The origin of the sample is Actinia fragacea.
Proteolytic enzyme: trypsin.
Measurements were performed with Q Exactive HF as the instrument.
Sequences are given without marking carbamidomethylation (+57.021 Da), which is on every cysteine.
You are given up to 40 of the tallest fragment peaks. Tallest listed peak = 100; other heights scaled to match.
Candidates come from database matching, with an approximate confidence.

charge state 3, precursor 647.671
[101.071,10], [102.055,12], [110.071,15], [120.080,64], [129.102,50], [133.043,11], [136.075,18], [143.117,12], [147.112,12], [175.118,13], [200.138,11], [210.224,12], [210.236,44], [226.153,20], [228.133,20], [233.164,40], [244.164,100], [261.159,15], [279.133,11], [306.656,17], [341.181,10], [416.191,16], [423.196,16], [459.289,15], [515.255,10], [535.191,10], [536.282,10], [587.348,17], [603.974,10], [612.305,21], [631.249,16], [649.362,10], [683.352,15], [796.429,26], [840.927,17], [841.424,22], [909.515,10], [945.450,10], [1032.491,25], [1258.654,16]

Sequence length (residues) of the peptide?
It contains 17 residues.

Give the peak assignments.
101.071: imm Q, 102.055: imm E, 110.071: imm H, 120.080: imm F, 129.102: y1-H2O, 147.112: y1, 226.153: y2-H2O, 233.164: a2, 244.164: y2, 261.159: b2, 423.196: GEHV internal, 459.289: y4, 587.348: y5, 683.352: b6, 796.429: b7, 840.927: y15++, 841.424: y15++ iso1, 909.515: b8, 945.450: y8, 1032.491: y9, 1258.654: y11

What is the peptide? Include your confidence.
LFGEHVLLSNDEQSKPK (0.90)